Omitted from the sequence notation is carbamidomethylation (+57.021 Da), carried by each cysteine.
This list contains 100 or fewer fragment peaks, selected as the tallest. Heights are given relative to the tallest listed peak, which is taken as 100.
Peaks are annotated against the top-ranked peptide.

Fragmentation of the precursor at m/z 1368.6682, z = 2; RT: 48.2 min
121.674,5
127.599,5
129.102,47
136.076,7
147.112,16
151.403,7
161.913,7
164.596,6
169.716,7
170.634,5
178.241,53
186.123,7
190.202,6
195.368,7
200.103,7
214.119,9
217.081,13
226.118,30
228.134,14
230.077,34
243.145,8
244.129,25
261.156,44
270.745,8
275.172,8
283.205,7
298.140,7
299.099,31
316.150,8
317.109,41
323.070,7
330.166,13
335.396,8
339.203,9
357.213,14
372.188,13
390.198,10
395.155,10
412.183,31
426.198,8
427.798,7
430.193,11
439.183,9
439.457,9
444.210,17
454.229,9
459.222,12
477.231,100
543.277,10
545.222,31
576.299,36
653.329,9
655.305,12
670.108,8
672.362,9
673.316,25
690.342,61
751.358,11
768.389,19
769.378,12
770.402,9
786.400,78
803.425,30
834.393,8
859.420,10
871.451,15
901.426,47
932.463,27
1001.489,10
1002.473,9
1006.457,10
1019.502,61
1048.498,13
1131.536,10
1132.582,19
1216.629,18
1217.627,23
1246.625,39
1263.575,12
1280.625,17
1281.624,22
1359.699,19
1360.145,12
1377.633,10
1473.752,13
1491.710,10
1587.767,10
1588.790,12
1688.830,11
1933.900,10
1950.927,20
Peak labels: {"y1+": 147.112, "y2+": 261.156, "y3+": 390.198, "y4+": 477.231, "y5+": 576.299, "y6+": 690.342, "y7+": 803.425, "y8+": 932.463, "y9+": 1019.502, "y10+": 1132.582, "y11+": 1246.625, "y12+": 1359.699, "y13+": 1473.752, "y15+": 1688.830, "y17+": 1950.927, "b2+": 230.077, "b3+": 317.109, "b4+": 430.193, "b5+": 545.222, "b6+": 673.316, "b7+": 786.400, "b8+": 901.426, "b9+": 1048.498, "b11+": 1263.575, "b12+": 1377.633, "b15++": 859.420, "b17+": 1933.900, "y1-H2O+": 129.102, "y2-H2O+": 243.145, "y2-NH3+": 244.129, "y3-H2O+": 372.188, "y4-H2O+": 459.222, "y9-H2O+": 1001.489, "y9-NH3+": 1002.473, "b3-H2O+": 299.099, "b4-H2O+": 412.183, "b6-H2O+": 655.305, "b7-H2O+": 768.389, "b7-NH3+": 769.378, "b10-H2O+": 1131.536, "precursor-NH3++": 1360.145, "internal-NV-CO": 186.123, "internal-NV": 214.119, "internal-SE": 217.081, "internal-NI": 228.134, "internal-SLD-H2O": 298.140, "internal-SLD": 316.150, "internal-LSE": 330.166, "internal-LDK": 357.213, "internal-NLSE": 444.210}
Peptide: DNSLDKIDFTNNINLSEINVSENK
Posterior probability: 0.99
Molecular formula: C115H186N32O45; Theoretical neutral mass: 2735.3250 Da; Mass error: -1.1 ppm; Intensity explained: 72%; Measured neutral mass: 2735.322 Da; Residues whose order the peaks leave open: D1-N2, T10-N11

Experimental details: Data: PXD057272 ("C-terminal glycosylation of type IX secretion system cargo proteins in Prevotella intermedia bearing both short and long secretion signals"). The sample comes from Prevotella intermedia ATCC 25611 = DSM 20706. The digest was prepared with trypsin. Acquisition was done on Orbitrap Fusion Lumos.